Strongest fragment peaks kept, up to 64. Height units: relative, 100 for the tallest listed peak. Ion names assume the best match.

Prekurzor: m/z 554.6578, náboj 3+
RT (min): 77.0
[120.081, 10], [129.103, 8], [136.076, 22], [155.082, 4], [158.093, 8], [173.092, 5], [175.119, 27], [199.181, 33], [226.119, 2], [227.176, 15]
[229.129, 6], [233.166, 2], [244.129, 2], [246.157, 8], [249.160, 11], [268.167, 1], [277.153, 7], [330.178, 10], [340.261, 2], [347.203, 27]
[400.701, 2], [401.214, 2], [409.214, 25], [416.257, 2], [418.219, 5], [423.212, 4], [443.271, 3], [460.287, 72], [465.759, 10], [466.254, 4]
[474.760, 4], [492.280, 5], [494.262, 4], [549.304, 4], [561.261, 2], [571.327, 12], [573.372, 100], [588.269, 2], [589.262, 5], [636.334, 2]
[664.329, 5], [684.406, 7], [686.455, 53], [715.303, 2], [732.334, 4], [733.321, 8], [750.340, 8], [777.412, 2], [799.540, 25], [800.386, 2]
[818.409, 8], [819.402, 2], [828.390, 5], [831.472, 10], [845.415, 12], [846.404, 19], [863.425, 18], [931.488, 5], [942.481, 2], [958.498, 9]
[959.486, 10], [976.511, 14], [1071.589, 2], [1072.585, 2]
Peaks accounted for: 175.12: y1 +R | 246.16: y2 +A | 347.20: y3 +T | 460.29: y4 +I | 573.37: y5 +L | 686.46: y6 +I | 799.54: y7 +L | 750.34: b7 | 863.43: b8 +I | 976.51: b9 +L | 158.09: y1-17 | 229.13: y2-17 | 330.18: y3-17 | 589.26: b5-17 | 732.33: b7-18 | 733.32: b7-17 | 845.42: b8-18 | 846.40: b8-17 | 423.21: b8-18^2 | 958.50: b9-18 | 959.49: b9-17 | 1071.59: b10-18 | 155.08: int TA-18 | 173.09: int TA | 199.18: int IL-28 | 227.18: int IL | 244.13: int DK | 340.26: int ILI | 136.08: Imm-Y | 1072.59: b10-18 iso1
Match: QADKYSGILILITAR
Reliability: near certain, 99%
Could also be: none in contention
Modified residues: none | Molecular formula: C75H128N20O22 | Calculated monoisotopic mass: 1660.9512 Da | Precursor error: +0.2 ppm | Intensity explained: 75% | Bonds covered: 8 of 14 | Measured neutral mass: 1660.952 Da | Order not fixed by the main ion series: Q1-G7

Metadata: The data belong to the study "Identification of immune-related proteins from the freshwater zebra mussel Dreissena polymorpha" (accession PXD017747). The origin of the sample is Dreissena polymorpha. Peptides were generated by digestion with trypsin. Acquired on Q Exactive HF.